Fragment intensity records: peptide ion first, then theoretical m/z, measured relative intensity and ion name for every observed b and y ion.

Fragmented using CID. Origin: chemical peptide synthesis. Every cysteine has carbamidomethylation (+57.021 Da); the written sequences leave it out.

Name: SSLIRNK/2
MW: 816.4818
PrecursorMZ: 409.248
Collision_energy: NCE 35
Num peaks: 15
147.113 259 y1
175.071 188 b2
261.156 94 y2
265.674 35 y4++
288.155 129 b3
322.216 999 y5++
336.195 35 b6++
365.732 494 y6++
401.239 776 b4
417.257 353 y3
530.341 764 y4
557.341 141 b5
643.425 505 y5
671.383 247 b6
730.457 24 y6

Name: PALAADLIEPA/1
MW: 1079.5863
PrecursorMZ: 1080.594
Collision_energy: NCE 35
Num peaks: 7
353.218 10 b4
424.255 20 b5
539.282 90 b6
652.366 120 b7
765.451 260 b8
894.493 999 b9
991.546 30 b10

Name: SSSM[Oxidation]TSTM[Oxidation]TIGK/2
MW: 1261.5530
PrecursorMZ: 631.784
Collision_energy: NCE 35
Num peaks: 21
204.134 272 y2
317.218 136 y3
409.139 91 b4
418.266 227 y4
427.718 45 y8++
501.236 227 y9++
510.186 318 b5
544.752 999 y10++
565.301 227 y5
588.268 136 y11++
597.218 91 b6
666.349 272 y6
698.266 45 b7
753.381 500 y7
845.302 227 b8
854.429 590 y8
946.349 45 b9
1001.464 182 y9
1059.433 454 b10
1088.496 136 y10
1116.455 182 b11

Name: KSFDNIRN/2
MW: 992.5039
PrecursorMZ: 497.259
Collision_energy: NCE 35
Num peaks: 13
216.134 36 b2
239.618 18 b4++
289.162 54 y2
363.203 54 b3
389.696 18 y6++
402.246 54 y3
431.233 182 b7++
433.212 36 y7++
478.230 400 b4
516.289 509 y4
631.316 127 y5
778.384 381 y6
865.416 999 y7

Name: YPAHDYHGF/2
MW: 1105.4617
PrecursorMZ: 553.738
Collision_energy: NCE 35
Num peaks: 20
166.086 30 y1
223.108 90 y2
261.123 150 b2
332.160 90 b3
360.167 90 y3
388.162 140 y6++
423.680 340 y7++
442.688 689 b7++
469.219 80 b4
471.199 629 b8++
472.206 999 y8++
523.230 350 y4
584.246 370 b5
638.257 170 y5
747.310 100 b6
775.316 310 y6
846.353 340 y7
884.369 160 b7
941.390 20 b8
943.406 60 y8

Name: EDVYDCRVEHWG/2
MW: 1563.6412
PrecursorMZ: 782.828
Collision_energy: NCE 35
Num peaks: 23
245.077 110 b2
262.119 50 y2
344.145 40 b3
399.178 150 y3
472.214 160 y7++
507.209 20 b4
528.220 40 y4
529.727 30 y8++
583.743 20 b9++
611.259 150 y9++
622.235 80 b5
627.289 30 y5
652.272 729 b10++
660.793 999 y10++
718.307 120 y11++
745.312 629 b11++
938.367 40 b7
943.420 350 y7
1037.436 100 b8
1058.447 130 y8
1166.478 300 b9
1221.511 80 y9
1303.537 240 b10

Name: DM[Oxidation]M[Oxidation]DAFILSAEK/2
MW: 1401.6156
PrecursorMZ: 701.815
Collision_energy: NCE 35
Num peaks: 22
263.070 190 b2
276.155 70 y2
347.193 180 y3
410.105 110 b3
434.225 949 y4
497.266 30 y9++
525.132 170 b4
547.309 999 y5
570.784 40 y10++
596.169 320 b5
644.302 400 y11++
660.393 799 y6
743.237 300 b6
807.461 859 y7
856.322 430 b7
878.498 370 y8
969.406 440 b8
993.525 490 y9
1056.438 120 b9
1127.475 40 b10
1140.561 699 y10
1256.517 80 b11

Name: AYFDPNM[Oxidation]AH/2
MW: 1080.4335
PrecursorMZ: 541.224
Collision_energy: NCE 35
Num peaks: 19
156.077 90 y1
227.114 30 y2
235.108 440 b2
244.600 70 y4++
293.126 150 y5++
350.640 40 y6++
374.149 30 y3
382.176 220 b3
424.174 999 y7++
488.192 410 y4
497.203 450 b4
505.705 160 y8++
585.245 629 y5
594.256 50 b5
700.272 649 y6
708.299 50 b6
847.340 969 y7
855.334 40 b7
926.371 90 b8

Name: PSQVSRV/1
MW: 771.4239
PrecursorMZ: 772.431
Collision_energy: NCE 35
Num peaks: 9
274.187 20 y2
313.151 240 b3
361.219 40 y3
412.219 320 b4
460.288 50 y4
499.251 90 b5
588.346 70 y5
655.352 999 b6
675.378 70 y6